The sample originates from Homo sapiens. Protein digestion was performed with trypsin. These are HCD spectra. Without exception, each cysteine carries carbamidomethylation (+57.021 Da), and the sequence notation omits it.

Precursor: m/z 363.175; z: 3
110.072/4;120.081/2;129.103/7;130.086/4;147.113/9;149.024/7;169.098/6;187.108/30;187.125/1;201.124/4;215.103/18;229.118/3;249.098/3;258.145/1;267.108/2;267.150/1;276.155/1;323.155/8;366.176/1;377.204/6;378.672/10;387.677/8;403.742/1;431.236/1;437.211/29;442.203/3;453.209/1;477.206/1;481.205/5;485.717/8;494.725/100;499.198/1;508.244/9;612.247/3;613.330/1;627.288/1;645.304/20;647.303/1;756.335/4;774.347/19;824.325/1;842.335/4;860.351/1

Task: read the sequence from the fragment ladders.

In neutral form, the 3+ precursor at m/z 363.175 has a mass of 1086.503 Da.

Reading from the C-terminal end, the y series starts at water plus a proton (19.018):
y1 147.113: +128.095 = K
y2 276.155: +129.042 = E
y3 377.204: +101.049 = T
y4 508.244: +131.040 = M
y5 645.304: +137.060 = H
y6 774.347: +129.043 = E
Remaining mass between the last y ion and MH+: 313.16 = a stretch that the mass alone does not identify

Putting the steps together: <313.16>EHMTEK. This is not a full sequence.

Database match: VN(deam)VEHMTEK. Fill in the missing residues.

313.16 Da is VN(deam)V, whose residues add up to 313.164.
Its calculated mass is 1086.502 Da, and the precursor gives 1086.503.

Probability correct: 0.99
Peak identities:
* 110.072 = immonium H
* 129.103 = y_1-H2O
* 130.086 = y_1-NH3
* 147.113 = y_1
* 187.108 = a_2
* 201.124 = VE-CO internal
* 215.103 = b_2
* 229.118 = VE internal
* 249.098 = EH-H2O internal
* 258.145 = y_2-H2O
* 267.108 = EH internal
* 276.155 = y_2
* 323.155 = y_5++
* 366.176 = VEH internal
* 377.204 = y_3
* 378.672 = y_6-H2O++
* 387.677 = y_6++
* 437.211 = y_7++
* 481.205 = N(deam)VEH internal
* 485.717 = y_8-H2O++
* 494.725 = y_8++
* 499.198 = EHMT internal
* 508.244 = y_4
* 627.288 = y_5-H2O
* 645.304 = y_5
* 756.335 = y_6-H2O
* 774.347 = y_6